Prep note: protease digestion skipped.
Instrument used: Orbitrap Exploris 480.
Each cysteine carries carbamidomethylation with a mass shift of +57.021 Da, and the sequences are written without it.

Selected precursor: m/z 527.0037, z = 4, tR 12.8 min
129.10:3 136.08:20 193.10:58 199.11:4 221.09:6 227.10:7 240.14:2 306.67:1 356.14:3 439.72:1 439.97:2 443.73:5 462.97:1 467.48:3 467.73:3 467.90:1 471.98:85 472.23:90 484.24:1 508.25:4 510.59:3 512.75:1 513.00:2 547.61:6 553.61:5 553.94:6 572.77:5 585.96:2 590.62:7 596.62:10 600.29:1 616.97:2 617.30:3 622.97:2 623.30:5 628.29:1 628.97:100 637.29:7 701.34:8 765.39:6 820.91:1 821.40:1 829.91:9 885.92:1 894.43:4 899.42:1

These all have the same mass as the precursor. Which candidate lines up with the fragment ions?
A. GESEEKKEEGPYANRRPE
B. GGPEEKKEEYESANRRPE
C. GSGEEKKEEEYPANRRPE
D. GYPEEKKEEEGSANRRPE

D: GYPEEKKEEEGSANRRPE. b and y ion matches: 0 for A, 0 for B, 0 for C and 14 for D.

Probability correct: 0.99
Labelled peaks:
443.73 y8++
508.25 y9++
572.77 y10++
637.29 y11++
701.34 y12++
467.90 y12+++
765.39 y13++
510.59 y13+++
829.91 y14++
553.61 y14+++
894.43 y15++
596.62 y15+++
628.97 y16+++
471.98 y16++++
512.75 y17++++
221.09 b2+
227.10 y2-H2O+
628.29 y11-H2O++
820.91 y14-H2O++
821.40 y14-NH3++
885.92 y15-NH3++
472.23 b8-H2O++
193.10 a2+
356.14 internal-PEE
484.24 internal-PEEK
136.08 immonium Y
513.00 y17++++ 13C
553.94 y14+++ 13C